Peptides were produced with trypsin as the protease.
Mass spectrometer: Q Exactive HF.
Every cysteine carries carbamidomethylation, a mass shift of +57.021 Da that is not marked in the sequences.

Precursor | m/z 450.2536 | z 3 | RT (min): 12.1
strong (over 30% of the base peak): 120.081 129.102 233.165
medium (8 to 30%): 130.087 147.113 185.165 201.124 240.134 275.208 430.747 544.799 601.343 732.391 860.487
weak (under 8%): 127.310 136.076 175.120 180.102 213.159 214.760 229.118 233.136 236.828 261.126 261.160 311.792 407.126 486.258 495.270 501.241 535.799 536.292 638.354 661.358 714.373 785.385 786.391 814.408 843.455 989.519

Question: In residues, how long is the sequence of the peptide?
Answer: 11 residues in total.

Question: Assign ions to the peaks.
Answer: 147.113 y1 +K, 275.208 y2 +K, 661.358 y5 +EQE, 732.391 y6 +A, 860.487 y7 +K, 430.747 y7^2, 989.519 y8 +E, 495.270 y8^2, 544.799 y9^2 +V, 601.343 y10^2 +L, 261.160 b2 +FL, 129.102 y1-18, 130.087 y1-17, 714.373 y6-18, 843.455 y7-17, 486.258 y8-18^2, 535.799 y9-18^2, 536.292 y9-17^2, 233.165 a2, 185.165 int LV-28, 201.124 int VE-28, 213.159 int LV, 229.118 int VE, 120.081 immonium F

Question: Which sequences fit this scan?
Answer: FLVEKAEQEKK
Chance of being right: 99%
Other candidates: none close